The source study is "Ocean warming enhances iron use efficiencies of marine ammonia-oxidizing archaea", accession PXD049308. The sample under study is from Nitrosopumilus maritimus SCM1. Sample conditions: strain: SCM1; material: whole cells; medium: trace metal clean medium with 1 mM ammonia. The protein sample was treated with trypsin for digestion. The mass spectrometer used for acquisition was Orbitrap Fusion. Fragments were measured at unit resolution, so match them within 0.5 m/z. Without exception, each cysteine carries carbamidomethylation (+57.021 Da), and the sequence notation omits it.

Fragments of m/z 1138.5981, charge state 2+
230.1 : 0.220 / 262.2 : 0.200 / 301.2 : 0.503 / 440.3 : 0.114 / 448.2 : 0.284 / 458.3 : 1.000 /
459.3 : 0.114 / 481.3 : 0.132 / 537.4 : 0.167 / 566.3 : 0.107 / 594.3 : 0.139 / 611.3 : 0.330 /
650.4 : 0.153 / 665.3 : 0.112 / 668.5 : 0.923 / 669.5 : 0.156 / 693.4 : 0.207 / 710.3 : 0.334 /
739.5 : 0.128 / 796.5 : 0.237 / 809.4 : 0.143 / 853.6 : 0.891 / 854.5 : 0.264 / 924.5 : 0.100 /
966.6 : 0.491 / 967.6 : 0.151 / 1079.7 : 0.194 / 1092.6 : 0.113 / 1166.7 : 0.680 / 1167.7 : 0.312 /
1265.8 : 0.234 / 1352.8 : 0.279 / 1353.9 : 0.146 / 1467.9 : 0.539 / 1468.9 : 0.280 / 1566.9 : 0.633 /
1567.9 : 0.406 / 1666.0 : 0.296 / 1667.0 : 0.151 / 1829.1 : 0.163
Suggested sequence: NDAFYVVDSVSLLGGAPLPVDK
Match probability: 0.99
Formula: C104H162N24O33
Calculated mass: 2275.1736 Da
Precursor error: +3.5 ppm
Matched intensity: 96%
Bond coverage: 17 of 21
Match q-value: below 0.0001
Residues whose order the peaks leave open: N1-D2, P17-L18, P19-V20, D21-K22
Peak annotations: [(230.1, "b2"), (262.2, "y2"), (301.2, "b3"), (440.3, "y4-H2O"), (448.2, "b4"), (458.3, "y4"), (459.3, "y4 isotope"), (594.3, "b5-NH3"), (611.3, "b5"), (650.4, "y6-H2O"), (668.5, "y6"), (669.5, "y6 isotope"), (693.4, "b6-NH3"), (710.3, "b6"), (739.5, "y7"), (796.5, "y8"), (809.4, "b7"), (853.6, "y9"), (854.5, "y9 isotope"), (924.5, "b8"), (966.6, "y10"), (967.6, "y10 isotope"), (1079.7, "y11"), (1092.6, "b10-H2O"), (1166.7, "y12"), (1167.7, "y12 isotope"), (1265.8, "y13"), (1352.8, "y14"), (1353.9, "y14 isotope"), (1467.9, "y15"), (1468.9, "y15 isotope"), (1566.9, "y16"), (1567.9, "y16 isotope"), (1666.0, "y17"), (1667.0, "y17 isotope"), (1829.1, "y18")]